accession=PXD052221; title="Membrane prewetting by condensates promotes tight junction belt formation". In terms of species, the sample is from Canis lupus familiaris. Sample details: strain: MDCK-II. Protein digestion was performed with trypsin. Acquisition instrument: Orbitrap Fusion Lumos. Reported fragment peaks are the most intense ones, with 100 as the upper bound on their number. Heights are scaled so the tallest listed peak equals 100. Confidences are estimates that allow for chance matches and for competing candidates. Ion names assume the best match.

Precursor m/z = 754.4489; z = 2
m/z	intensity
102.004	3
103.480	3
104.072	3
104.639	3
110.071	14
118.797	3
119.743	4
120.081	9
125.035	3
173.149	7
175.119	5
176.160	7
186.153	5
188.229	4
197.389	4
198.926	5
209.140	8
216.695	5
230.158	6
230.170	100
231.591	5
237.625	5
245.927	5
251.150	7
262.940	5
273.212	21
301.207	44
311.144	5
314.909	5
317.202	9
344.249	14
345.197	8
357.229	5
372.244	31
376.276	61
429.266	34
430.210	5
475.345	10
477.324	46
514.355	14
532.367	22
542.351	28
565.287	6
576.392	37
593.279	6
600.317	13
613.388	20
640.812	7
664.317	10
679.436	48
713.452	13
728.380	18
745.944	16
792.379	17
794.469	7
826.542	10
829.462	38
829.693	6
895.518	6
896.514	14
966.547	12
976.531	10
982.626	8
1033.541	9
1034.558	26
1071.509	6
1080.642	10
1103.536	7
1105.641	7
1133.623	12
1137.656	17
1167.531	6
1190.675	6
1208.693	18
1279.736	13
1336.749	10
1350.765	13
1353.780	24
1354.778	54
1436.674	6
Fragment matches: {"F immonium": 120.081, "tag ion": 230.170, "a1": 273.212, "b1": 301.207, "a2": 344.249, "b2": 372.244, "y1": 376.276, "b3": 429.266, "y2": 475.345, "y3-H2O": 514.355, "y3": 532.367, "b4": 542.351, "b5": 613.388, "y4": 679.436, "y5": 794.469, "b7": 829.462, "y6": 895.518, "y7": 966.547, "b8": 976.531}
Sequences that fit:
1. (tmt)-AAGLATDFGVK(tmt)	99%
Modifications: a TMT 6/10/11-plex tag on the N-terminus and a TMT 6/10/11-plex tag on K11
Calculated mass: 1506.8812 Da
Precursor mass error: +1.4 ppm
Share of listed intensity explained: 46%
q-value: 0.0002
Species: Canis lupus
Order not fixed by the main ion series: none